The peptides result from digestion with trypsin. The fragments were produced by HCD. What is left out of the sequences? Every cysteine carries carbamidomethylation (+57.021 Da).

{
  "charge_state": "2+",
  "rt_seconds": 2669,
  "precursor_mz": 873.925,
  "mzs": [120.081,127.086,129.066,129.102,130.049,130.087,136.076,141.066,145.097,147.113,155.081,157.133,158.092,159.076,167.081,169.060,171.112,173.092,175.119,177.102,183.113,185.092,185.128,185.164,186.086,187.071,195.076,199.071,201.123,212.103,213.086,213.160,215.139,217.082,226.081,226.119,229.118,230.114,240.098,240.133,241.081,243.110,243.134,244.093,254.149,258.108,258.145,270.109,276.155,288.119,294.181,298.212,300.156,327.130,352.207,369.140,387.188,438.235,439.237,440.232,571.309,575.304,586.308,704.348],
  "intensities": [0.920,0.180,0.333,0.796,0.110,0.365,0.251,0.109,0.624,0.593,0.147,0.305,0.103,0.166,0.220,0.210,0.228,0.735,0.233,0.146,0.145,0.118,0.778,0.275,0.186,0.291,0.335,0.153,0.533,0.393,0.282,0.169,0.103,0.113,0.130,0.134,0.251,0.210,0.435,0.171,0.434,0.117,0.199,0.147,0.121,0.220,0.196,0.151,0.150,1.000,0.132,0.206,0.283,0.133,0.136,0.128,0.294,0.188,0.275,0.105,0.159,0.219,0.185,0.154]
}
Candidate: TADLGQGASELEGLEEK
Reliability: fair
Competing matches: none
Peak assignments: y1-18 129.102; y1-17 130.087; a2 145.097; y1 147.113; b2-18 155.081; b2 173.092; int GQG 243.110; y2-18 258.145; b3-18 270.109; y2 276.155; b3 288.119; int ADL 300.156; y3-18 387.188; y5 575.304; y6 704.348